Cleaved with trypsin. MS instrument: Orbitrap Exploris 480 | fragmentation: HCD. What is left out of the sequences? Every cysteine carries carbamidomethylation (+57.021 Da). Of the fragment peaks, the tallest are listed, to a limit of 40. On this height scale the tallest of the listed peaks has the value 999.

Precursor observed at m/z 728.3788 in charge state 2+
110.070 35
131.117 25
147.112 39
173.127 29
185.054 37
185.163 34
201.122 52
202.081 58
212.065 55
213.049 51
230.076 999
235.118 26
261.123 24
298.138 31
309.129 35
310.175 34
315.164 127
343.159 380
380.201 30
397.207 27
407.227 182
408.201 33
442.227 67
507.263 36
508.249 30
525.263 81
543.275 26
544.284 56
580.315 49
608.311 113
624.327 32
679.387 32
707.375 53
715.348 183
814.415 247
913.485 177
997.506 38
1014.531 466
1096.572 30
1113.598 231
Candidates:
#1 DNIVTVVGNHPYK	confident, 99%
Modified residues: none
Theoretical neutral mass: 1454.7518 Da
Mass error: -6.0 ppm
Intensity explained: 86%
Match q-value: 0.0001
Neutral mass: 1454.743 Da
Fragment ions:
230.076 b2
1014.531 y9
343.159 b3
814.415 y7
1113.598 y10
715.348 y6
407.227 y3
913.485 y8
315.164 a3
442.227 b4
202.081 a2
544.284 y4
212.065 b2-H2O
201.122 int. VT
213.049 b2-NH3
147.112 y1
997.506 y9-NH3
110.070 immonium H
309.129 int. GNH
310.175 y2
624.327 b6-H2O
1096.572 y10-NH3
173.127 int. VT-CO
543.275 b5
235.118 int. HP
261.123 int. PY